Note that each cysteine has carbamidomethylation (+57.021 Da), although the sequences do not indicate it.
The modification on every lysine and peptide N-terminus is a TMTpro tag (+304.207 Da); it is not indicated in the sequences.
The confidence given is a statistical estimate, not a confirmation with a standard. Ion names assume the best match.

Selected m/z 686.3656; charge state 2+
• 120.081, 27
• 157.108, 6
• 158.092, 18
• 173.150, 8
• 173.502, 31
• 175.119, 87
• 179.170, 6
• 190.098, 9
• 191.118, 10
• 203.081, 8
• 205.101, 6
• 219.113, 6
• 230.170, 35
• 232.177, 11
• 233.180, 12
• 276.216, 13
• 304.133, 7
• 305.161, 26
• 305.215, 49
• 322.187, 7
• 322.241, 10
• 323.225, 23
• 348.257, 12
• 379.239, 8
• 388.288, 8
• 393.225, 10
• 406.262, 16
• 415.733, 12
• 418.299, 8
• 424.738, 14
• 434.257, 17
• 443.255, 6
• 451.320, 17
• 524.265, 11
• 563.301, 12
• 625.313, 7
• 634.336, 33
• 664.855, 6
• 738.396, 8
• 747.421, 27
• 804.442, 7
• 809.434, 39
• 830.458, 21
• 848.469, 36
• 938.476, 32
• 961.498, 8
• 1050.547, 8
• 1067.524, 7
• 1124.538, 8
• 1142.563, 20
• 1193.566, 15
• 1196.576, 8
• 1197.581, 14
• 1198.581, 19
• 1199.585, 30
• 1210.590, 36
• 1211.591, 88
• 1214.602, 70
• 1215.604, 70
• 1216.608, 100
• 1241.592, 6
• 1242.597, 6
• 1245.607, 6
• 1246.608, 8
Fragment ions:
| m/z | ion |
|---|---|
| 120.081 | imm F |
| 157.108 | y1-H2O |
| 158.092 | y1-NH3 |
| 175.119 | y1 |
| 304.133 | internal TMA |
| 305.161 | y2-NH3 |
| 305.215 | whole tag |
| 322.187 | y2 |
| 393.225 | y3 |
| 406.262 | a1 |
| 434.257 | b1 |
| 524.265 | y4 |
| 563.301 | b2 |
| 625.313 | y5 |
| 634.336 | b3 |
| 738.396 | y6 |
| 747.421 | b4 |
| 809.434 | y7 |
| 830.458 | b5-H2O |
| 848.469 | b5 |
| 938.476 | y8 |
| 961.498 | b6-H2O |
| 1050.547 | b7 |
Top hit: EEALTMAFR
Probability: 0.99
Mods: only the fixed ones | Elemental formula: C54[13C]7H99N13[15N]2O18S | Calculated mass: 1370.7189 Da | Mass error: -1.6 ppm | Matched intensity: 39% | Bond coverage: 8 of 8 | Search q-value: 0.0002 | Residues whose order the peaks leave open: none

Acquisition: Organism of origin: Rattus norvegicus. Recorded for this sample: material: whole brain. The proteins were cleaved with trypsin. The spectra come from Orbitrap Fusion, and fragmentation was by HCD.